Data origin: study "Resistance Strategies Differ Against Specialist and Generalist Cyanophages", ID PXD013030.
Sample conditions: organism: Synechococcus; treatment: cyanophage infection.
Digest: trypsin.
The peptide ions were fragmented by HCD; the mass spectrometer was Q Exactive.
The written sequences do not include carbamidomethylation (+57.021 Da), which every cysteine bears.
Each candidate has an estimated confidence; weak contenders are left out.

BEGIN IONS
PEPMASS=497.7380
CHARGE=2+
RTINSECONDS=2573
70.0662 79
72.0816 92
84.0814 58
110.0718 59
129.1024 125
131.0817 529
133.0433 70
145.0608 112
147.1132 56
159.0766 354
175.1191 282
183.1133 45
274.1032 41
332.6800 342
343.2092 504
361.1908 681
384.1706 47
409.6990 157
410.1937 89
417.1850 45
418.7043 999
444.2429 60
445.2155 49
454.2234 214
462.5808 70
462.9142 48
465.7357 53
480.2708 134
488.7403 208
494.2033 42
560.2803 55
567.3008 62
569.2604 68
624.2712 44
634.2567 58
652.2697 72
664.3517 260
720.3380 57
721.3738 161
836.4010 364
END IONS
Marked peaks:
175.1191: y1
343.2092: y3
480.2708: y4
567.3008: y5
664.3517: y6
332.6800: y6²⁺
721.3738: y7
361.1908: y7²⁺
836.4010: y8
418.7043: y8²⁺
454.2234: y9²⁺
159.0766: b2
274.1032: b3
652.2697: b7
409.6990: y8-H2O²⁺
410.1937: y8-NH3²⁺
445.2155: y9-H2O²⁺
634.2567: b7-H2O
131.0817: a2
624.2712: a7
70.0662: immonium P
110.0718: immonium H
Peptide candidates: {"SAN[Deamidated]GPSHPAR": "99%"}
Formula: C40H63N15O15
Error: -1.4 ppm
Share of listed intensity explained: 81%
Order taken from the database: P8-A9